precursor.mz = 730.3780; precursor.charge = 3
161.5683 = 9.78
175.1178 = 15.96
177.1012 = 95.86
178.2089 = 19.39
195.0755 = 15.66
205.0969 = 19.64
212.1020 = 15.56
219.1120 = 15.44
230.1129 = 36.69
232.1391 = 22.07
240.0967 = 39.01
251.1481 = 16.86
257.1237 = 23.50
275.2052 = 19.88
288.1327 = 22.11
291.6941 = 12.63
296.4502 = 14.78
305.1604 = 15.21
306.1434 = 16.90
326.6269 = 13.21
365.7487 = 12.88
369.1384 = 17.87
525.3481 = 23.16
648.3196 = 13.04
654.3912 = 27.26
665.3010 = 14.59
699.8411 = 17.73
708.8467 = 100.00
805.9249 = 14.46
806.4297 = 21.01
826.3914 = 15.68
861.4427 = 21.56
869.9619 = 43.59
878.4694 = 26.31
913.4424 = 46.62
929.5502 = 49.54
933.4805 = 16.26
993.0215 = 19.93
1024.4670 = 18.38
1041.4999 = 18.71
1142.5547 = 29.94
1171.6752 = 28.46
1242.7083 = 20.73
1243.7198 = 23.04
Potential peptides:
- GFTQQQEQAEIFKEHIKK: confident, 99%
Calculated mass: 2188.1277 Da | Error: -7.1 ppm | Share of listed intensity explained: 51% | Backbone bonds with an ion: 9 of 17 | Source protein: Endonuclease/exonuclease/phosphatase (Fjoh_0208, A5FNG9) | Location: 200-217 | Organism: Flavobacterium johnsoniae | Precursor neutral mass: 2188.112 Da
Annotation: 177.1012 a2+ | 205.0969 b2+ | 212.1020 int. TQ-H2O | 230.1129 int. TQ | 251.1481 int. HI | 257.1237 int. QQ | 275.2052 y2+ | 288.1327 b3-H2O+ | 306.1434 b3+ | 525.3481 y4+ | 654.3912 y5+ | 805.9249 y13-NH3++ | 806.4297 y13-NH3++ isotope | 869.9619 y14-NH3++ | 878.4694 y14++ | 929.5502 y7+ | 993.0215 y16++ | 1171.6752 y9+ | 1242.7083 y10+ | 1243.7198 y10+ isotope

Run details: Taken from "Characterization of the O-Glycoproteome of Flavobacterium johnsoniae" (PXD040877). Sample organism: Flavobacterium johnsoniae UW101. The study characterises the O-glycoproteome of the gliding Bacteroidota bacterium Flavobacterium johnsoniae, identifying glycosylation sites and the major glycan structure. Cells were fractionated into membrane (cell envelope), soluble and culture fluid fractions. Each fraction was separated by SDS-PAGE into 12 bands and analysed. Experimental condition: strain: UW101; material: soluble fraction; extract: SDS-PAGE gel bands, trypsin digest. The proteins had been digested by trypsin. Acquired on Orbitrap Fusion Lumos.